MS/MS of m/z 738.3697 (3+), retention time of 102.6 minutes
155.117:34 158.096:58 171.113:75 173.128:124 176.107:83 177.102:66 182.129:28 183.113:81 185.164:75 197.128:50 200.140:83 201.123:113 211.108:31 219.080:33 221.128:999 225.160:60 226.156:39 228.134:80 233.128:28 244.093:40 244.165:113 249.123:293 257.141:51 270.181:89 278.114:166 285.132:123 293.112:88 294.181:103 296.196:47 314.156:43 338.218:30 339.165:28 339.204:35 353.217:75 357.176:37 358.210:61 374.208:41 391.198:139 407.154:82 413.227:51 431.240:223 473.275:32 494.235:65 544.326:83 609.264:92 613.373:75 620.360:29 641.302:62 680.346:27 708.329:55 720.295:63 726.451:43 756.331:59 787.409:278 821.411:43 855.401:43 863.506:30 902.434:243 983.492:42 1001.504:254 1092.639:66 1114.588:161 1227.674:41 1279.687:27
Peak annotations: 221.13 a2, 249.12 b2, 787.41 y7, 1001.50 y9, 902.43 y8, 431.24 y3, 1114.59 y10, 173.13 int LS-CO, 285.13 int HF, 201.12 int LS, 294.18 y2, 293.11 int YE, 200.14 int NL-CO, 544.33 y4, 407.15 int YEN, 183.11 int LS-H2O, 228.13 int NL, 257.14 int HF-CO, 413.23 y3-H2O, 983.49 y9-H2O, 1227.67 y11, 244.09 int EN, 357.18 int ENL, 219.08 int SM, 339.17 int ENL-H2O
Top hit: TFLSMYENLLVDGGEIHFK
Confidence: 0.99
Other possibilities: none in contention
Elemental formula: C102H153N23O30S | Calculated monoisotopic mass: 2212.0874 Da | Precursor neutral mass: 2212.087 Da
Another precursor seems to contribute: IGVLTVLSGTTEEAVAKDVAMHIAAINPK (4+, m/z 737.91): 171.11 b2, 244.17 y2, 270.18 b3, 358.21 y3, 726.45 y7, 863.51 y8, 1279.69 y12

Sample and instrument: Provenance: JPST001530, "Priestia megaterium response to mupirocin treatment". The sample analysed here came from Priestia megaterium NBRC 15308 = ATCC 14581. Conditions of this sample: strain: NBRC 15308 (ATCC 14581). Digested with trypsin. Which instrument? Q Exactive.